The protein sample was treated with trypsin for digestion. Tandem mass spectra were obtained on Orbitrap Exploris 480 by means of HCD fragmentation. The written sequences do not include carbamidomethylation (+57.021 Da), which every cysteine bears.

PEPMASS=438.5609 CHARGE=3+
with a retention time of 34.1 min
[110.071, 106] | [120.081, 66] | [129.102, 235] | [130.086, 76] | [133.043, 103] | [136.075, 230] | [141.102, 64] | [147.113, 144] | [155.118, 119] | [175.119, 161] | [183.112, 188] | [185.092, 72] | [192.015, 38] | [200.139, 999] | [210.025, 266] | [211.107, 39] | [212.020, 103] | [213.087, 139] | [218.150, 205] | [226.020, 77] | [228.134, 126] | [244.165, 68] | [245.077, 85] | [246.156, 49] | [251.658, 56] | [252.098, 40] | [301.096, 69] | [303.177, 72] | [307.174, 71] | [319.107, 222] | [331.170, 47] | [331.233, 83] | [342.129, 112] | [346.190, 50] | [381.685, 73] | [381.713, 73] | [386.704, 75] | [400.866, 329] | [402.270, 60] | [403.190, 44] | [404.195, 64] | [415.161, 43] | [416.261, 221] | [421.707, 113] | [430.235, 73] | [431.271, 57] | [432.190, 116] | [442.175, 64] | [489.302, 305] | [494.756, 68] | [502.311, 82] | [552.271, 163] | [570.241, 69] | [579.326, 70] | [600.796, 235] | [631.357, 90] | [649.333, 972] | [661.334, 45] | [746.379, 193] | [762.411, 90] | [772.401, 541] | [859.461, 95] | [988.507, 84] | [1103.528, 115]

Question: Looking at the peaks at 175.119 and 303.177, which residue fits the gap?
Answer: The observed gap, 128.058, agrees with the residue mass of glutamine (Q), 128.059.

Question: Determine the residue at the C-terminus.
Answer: That is arginine (R).

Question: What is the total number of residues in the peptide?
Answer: It has 11 residues.

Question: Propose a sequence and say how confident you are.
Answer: IPDELDEAKQR (0.99)

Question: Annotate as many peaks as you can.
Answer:
y10 3+: 400.866
y10 2+: 600.796
y6: 746.379
y9 2+: 552.271
y1: 175.119
y9: 1103.528
y7: 859.461
y5: 631.357
y8: 988.507
y4: 502.311
y7 2+: 430.235
y2: 303.177
y5-H2O 2+: 307.174
y8 2+: 494.756
y3: 431.271
y4 2+: 251.658